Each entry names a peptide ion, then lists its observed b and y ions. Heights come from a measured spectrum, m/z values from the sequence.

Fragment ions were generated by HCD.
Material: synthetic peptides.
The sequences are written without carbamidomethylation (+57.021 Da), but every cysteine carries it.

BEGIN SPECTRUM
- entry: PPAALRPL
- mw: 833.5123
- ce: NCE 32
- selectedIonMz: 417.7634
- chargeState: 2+
| m/z | relative abundance | ion |
| ----- | ----- | ----- |
| 195.113 | 3 | b2 |
| 229.155 | 7 | y2 |
| 266.150 | 1 | b3 |
| 303.690 | 2 | b6++ |
| 337.187 | 1 | b4 |
| 369.237 | 69 | y7++ |
| 385.256 | 3 | y3 |
| 498.340 | 9 | y4 |
| 569.377 | 43 | y5 |
| 606.372 | 1 | b6 |
| 640.414 | 72 | y6 |
| 737.467 | 100 | y7 |
END SPECTRUM

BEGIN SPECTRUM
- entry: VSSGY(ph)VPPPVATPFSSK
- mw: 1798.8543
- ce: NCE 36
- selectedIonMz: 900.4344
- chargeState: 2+
| m/z | relative abundance | ion |
| ----- | ----- | ----- |
| 147.113 | 2 | y1 |
| 187.108 | 2 | b2 |
| 234.145 | 3 | y2 |
| 321.177 | 8 | y3 |
| 331.161 | 4 | b4 |
| 467.256 | 4 | y9++ |
| 468.245 | 3 | y4 |
| 515.782 | 18 | y10++ |
| 564.308 | 12 | y11++ |
| 565.298 | 44 | y5 |
| 574.191 | 38 | b5 |
| 666.346 | 14 | y6 |
| 673.259 | 6 | b6 |
| 737.383 | 13 | y7 |
| 836.451 | 2 | y8 |
| 933.504 | 24 | y9 |
| 1030.557 | 45 | y10 |
| 1127.609 | 100 | y11 |
| 1226.678 | 4 | y12 |
END SPECTRUM

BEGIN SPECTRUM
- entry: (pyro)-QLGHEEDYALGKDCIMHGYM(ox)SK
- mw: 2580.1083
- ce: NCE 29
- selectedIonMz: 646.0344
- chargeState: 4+
| m/z | relative abundance | ion |
| ----- | ----- | ----- |
| 147.113 | 29 | y1 |
| 225.123 | 6 | b2 |
| 234.145 | 11 | y2 |
| 369.666 | 26 | y6++ |
| 381.180 | 6 | y3 |
| 396.662 | 6 | b7++ |
| 419.204 | 17 | b4 |
| 435.186 | 6 | y7++ |
| 462.539 | 5 | y11+++ |
| 478.193 | 7 | b8++ |
| 481.546 | 17 | y12+++ |
| 513.712 | 4 | b9++ |
| 519.240 | 26 | y13+++ |
| 542.919 | 11 | y14+++ |
| 544.244 | 4 | y4 |
| 548.246 | 15 | b5 |
| 571.743 | 10 | y9++ |
| 597.274 | 23 | y15+++ |
| 601.265 | 40 | y5 |
| 629.257 | 31 | y10++ |
| 660.957 | 3 | b17+++ |
| 677.289 | 13 | b6 |
| 678.630 | 8 | y17+++ |
| 693.304 | 15 | y11++ |
| 720.326 | 10 | b13++ |
| 721.645 | 9 | y18+++ |
| 721.815 | 100 | y12++ |
| 738.324 | 32 | y6 |
| 778.357 | 44 | y13++ |
| 783.331 | 6 | b20+++ |
| 786.338 | 4 | y20+++ |
| 792.316 | 76 | b7 |
| 800.341 | 17 | b14++ |
| 813.875 | 17 | y14++ |
| 955.379 | 57 | b8 |
| 1026.416 | 61 | b9 |
| 1139.500 | 10 | b10 |
| 1196.522 | 4 | b11 |
END SPECTRUM

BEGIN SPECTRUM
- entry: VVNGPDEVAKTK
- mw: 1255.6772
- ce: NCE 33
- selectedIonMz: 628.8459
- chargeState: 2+
| m/z | relative abundance | ion |
| ----- | ----- | ----- |
| 147.113 | 9 | y1 |
| 199.144 | 48 | b2 |
| 248.160 | 25 | y2 |
| 313.187 | 12 | b3 |
| 370.208 | 4 | b4 |
| 376.255 | 14 | y3 |
| 444.245 | 26 | y8++ |
| 447.293 | 28 | y4 |
| 472.756 | 32 | y9++ |
| 529.777 | 39 | y10++ |
| 546.361 | 17 | y5 |
| 579.312 | 12 | y11++ |
| 675.404 | 16 | y6 |
| 790.430 | 13 | y7 |
| 887.483 | 44 | y8 |
| 944.505 | 64 | y9 |
| 1058.548 | 100 | y10 |
| 1110.579 | 2 | b11 |
| 1157.616 | 7 | y11 |
END SPECTRUM

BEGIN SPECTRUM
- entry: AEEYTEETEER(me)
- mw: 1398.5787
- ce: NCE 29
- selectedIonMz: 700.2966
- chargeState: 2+
| m/z | relative abundance | ion |
| ----- | ----- | ----- |
| 189.135 | 7 | y1 |
| 201.087 | 64 | b2 |
| 318.177 | 9 | y2 |
| 330.130 | 45 | b3 |
| 447.220 | 9 | y3 |
| 454.204 | 4 | y7++ |
| 493.193 | 7 | b4 |
| 535.735 | 3 | y8++ |
| 548.267 | 25 | y4 |
| 594.241 | 5 | b5 |
| 600.257 | 1 | y9++ |
| 677.310 | 38 | y5 |
| 723.283 | 2 | b6 |
| 806.353 | 56 | y6 |
| 907.400 | 100 | y7 |
| 1070.464 | 66 | y8 |
| 1199.506 | 40 | y9 |
END SPECTRUM

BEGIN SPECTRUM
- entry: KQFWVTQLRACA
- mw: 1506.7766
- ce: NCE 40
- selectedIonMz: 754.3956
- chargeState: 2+
| m/z | relative abundance | ion |
| ----- | ----- | ----- |
| 250.086 | 13 | y2 |
| 257.161 | 29 | b2 |
| 321.123 | 7 | y3 |
| 404.229 | 15 | b3 |
| 477.224 | 20 | y4 |
| 590.309 | 24 | y5 |
| 718.366 | 24 | y6 |
| 819.414 | 100 | y7 |
| 918.483 | 80 | y8 |
| 1104.562 | 67 | y9 |
| 1251.630 | 56 | y10 |
| 1379.689 | 13 | y11 |
END SPECTRUM

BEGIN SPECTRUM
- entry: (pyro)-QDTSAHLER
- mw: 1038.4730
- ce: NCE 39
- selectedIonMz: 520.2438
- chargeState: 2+
| m/z | relative abundance | ion |
| ----- | ----- | ----- |
| 175.119 | 61 | y1 |
| 227.066 | 12 | b2 |
| 277.656 | 92 | y4++ |
| 304.162 | 47 | y2 |
| 313.174 | 23 | y5++ |
| 328.114 | 18 | b3 |
| 356.690 | 20 | y6++ |
| 407.214 | 13 | y7++ |
| 415.146 | 8 | b4 |
| 417.246 | 100 | y3 |
| 464.728 | 2 | y8++ |
| 554.305 | 90 | y4 |
| 623.242 | 15 | b6 |
| 625.342 | 47 | y5 |
| 712.374 | 29 | y6 |
| 736.326 | 3 | b7 |
| 813.421 | 4 | y7 |
| 865.369 | 1 | b8 |
END SPECTRUM